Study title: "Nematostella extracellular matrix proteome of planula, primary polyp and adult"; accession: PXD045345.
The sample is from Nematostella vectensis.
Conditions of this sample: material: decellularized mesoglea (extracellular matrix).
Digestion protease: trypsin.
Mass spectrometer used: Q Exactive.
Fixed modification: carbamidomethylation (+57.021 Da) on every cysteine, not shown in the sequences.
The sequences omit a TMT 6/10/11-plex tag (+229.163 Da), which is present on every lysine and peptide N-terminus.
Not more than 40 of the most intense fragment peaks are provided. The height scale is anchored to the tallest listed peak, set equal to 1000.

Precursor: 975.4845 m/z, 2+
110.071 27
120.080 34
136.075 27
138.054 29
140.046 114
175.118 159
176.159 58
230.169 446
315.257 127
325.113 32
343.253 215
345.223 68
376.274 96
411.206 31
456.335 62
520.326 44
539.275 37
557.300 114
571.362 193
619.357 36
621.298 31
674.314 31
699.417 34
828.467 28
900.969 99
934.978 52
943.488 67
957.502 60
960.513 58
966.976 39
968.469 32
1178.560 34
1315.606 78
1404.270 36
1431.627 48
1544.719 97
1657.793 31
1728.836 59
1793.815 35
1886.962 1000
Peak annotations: cleaved tag 230.169 | b1 343.253 | b3 571.362 | y1 175.118 | a1 315.257 | y5-CH4SO 557.300 | y13-CH4SO 1315.606 | y3 345.223 | precursor-CH4SO++ 943.488 | b2 456.335 | b7 957.502 | precursor-NH3++ 966.976 | b5 699.417 | y5 621.298 | b6 828.467
Match: IIDGAEELGSDM(ox)EAVR
Confidence in the match: 0.99
Chemical formula: C78[13C]4H137N20[15N]O31S
Intensity explained: 44%
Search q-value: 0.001
Protein's organism: Nematostella vectensis
Neutral mass: 1948.954 Da